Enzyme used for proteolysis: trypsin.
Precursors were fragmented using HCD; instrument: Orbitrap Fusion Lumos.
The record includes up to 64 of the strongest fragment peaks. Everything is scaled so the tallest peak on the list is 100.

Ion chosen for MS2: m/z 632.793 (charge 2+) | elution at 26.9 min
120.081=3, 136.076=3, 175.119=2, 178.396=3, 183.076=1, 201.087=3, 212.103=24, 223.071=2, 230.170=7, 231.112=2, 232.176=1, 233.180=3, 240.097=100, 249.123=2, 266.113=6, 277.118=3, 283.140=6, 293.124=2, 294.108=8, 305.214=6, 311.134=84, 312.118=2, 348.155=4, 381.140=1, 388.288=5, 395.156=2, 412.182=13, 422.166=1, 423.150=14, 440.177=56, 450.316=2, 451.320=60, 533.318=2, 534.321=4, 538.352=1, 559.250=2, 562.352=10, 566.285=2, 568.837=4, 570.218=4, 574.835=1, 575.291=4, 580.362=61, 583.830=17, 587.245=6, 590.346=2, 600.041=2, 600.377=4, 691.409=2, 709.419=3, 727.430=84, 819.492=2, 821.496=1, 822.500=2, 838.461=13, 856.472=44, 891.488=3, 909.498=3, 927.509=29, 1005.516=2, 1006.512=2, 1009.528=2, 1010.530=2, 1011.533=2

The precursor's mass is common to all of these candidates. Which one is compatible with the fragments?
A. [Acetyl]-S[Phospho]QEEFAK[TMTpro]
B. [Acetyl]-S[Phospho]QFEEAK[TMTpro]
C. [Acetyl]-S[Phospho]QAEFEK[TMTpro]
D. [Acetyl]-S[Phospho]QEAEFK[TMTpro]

Choice C ([Acetyl]-S[Phospho]QAEFEK[TMTpro]). Match counts for b and y ions: 2 for A, 2 for B, 5 for C and 3 for D.

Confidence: 99%
Fragment assignments: {"b2-H3PO4": 240.097, "b3-H3PO4": 311.134, "y3": 727.430, "y2": 580.362, "y1": 451.320, "b4-H3PO4": 440.177, "y4": 856.472, "y5": 927.509, "y4-H2O": 838.461, "y2-H2O": 562.352, "b5-H3PO4": 587.245, "whole tag": 305.214, "AEF internal": 348.155, "AE internal": 201.087, "y3-H2O": 709.419, "EF internal": 277.118, "immonium F": 120.081, "y5-H2O": 909.498, "EF-CO internal": 249.123, "AE-H2O internal": 183.076}